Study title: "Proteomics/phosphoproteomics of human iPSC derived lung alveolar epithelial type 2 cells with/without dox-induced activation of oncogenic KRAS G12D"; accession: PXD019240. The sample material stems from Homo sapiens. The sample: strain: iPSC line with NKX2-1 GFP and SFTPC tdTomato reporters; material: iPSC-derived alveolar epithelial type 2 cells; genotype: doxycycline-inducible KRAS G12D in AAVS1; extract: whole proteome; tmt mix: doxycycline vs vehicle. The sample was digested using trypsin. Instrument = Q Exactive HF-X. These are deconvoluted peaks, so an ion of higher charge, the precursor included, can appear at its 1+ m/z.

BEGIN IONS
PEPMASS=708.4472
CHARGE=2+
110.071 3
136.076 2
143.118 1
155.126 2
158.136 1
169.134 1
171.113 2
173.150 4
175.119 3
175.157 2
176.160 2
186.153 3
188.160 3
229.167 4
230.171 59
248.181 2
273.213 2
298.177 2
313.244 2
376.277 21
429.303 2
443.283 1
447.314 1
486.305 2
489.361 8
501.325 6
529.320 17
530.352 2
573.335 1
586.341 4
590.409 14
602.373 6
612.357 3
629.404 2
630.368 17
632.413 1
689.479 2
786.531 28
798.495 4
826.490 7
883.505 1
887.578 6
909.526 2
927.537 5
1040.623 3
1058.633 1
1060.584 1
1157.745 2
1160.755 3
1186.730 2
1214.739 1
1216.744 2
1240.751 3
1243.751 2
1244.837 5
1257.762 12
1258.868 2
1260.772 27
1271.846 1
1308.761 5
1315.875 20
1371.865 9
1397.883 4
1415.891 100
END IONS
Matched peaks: {"y1+ +K[TMT6plex]": 376.277, "y2+ +L": 489.361, "y3+ +T": 590.409, "y4+ +V": 689.479, "y5+ +P": 786.531, "y6+ +T": 887.578, "b2+ +[TMT6plex]-AK[Succinyl]": 529.320, "b3+ +T": 630.368, "b5+ +PV": 826.490, "b6+ +T": 927.537, "b7+ +L": 1040.623, "b3-H2O+": 612.357, "b6-H2O+": 909.526, "a1+": 273.213, "a2+": 501.325, "a3+": 602.373, "a5+": 798.495, "precursor+": 1415.891, "internal TPV": 298.177, "intact tag": 230.171}
Best candidate: [TMT6plex]-AK[Succinyl]TPVTLK[TMT6plex]
Conf.: high
Runners-up: nothing close
Elemental formula: C59[13C]8H116N12[15N]2O18
Error: -0.2 ppm
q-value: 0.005